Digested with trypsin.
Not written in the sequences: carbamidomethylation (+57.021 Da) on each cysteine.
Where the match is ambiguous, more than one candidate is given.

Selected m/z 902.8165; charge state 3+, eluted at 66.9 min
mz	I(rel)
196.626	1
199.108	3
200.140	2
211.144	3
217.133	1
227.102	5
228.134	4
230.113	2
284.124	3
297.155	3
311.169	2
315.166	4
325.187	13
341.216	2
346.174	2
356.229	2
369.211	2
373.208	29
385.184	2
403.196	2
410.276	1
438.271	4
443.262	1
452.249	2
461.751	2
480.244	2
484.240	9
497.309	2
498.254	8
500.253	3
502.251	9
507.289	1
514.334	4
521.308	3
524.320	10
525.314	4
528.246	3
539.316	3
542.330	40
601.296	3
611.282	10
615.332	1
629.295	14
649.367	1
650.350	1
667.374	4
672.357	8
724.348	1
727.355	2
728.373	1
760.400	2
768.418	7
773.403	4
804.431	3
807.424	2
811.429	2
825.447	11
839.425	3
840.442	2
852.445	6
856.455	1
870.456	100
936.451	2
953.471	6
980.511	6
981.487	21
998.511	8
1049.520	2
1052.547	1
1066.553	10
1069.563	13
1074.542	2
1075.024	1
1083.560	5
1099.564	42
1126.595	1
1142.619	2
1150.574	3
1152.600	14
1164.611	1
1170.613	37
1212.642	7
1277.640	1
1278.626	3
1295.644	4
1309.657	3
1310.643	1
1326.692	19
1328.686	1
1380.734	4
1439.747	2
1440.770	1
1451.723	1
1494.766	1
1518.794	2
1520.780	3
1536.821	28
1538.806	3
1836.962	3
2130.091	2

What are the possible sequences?
KVQSVPEGPFTPLNLTQPTGIEPEK
ID confidence: very high, 99%
Not ruled out: none found

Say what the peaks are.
[(870.456, "y8"), (1099.564, "y10"), (542.330, "b5"), (1170.613, "b11"), (373.208, "y3"), (1536.821, "y14"), (981.487, "y9-17"), (1326.692, "y12"), (1152.600, "b11-18"), (629.295, "int PEGPFT"), (325.187, "int PLN"), (1069.563, "b10"), (825.447, "b8"), (524.320, "b5-18"), (484.240, "y4-18"), (502.251, "y4"), (672.357, "y6"), (998.511, "y9"), (498.254, "int PTGIE"), (768.418, "b7"), (1212.642, "y11"), (852.445, "y8-18"), (980.511, "y9-18"), (227.102, "int PE"), (514.334, "a5"), (438.271, "int PLNL"), (315.166, "int VQS"), (1380.734, "b13"), (773.403, "y7"), (667.374, "int PLNLTQ"), (228.134, "int VQ"), (539.316, "int PLNLT"), (211.144, "b2-17"), (284.124, "int PEG"), (528.246, "int PEGPF"), (297.155, "int VQS-18"), (199.108, "int TP"), (804.431, "b15^2"), (1836.962, "b17"), (1309.657, "y12-17"), (356.229, "b3"), (760.400, "y14-17^2"), (1518.794, "y14-18"), (1074.542, "y20-17^2"), (1142.619, "a11"), (1439.747, "y13"), (200.140, "int VQ-28"), (369.211, "int PTGI"), (807.424, "b8-18"), (461.751, "b9^2"), (403.196, "int GPFT"), (230.113, "int TQ"), (341.216, "int LNL"), (346.174, "int PFT"), (1052.547, "b10-17"), (443.262, "b4"), (615.332, "y5"), (1494.766, "b14")]

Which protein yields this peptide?
Gfd2/YDR514C-like C-terminal domain-containing protein (SMACR_00163, A0A8S8ZIT2), residues 231 to 255.

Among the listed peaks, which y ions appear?
y3, y4, y5, y6, y7, y8, y9, y10, y11, y12, y13 and y14.

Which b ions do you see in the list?
b3, b4, b5, b7, b8, b9, b10, b11, b13, b14, b15 and b17.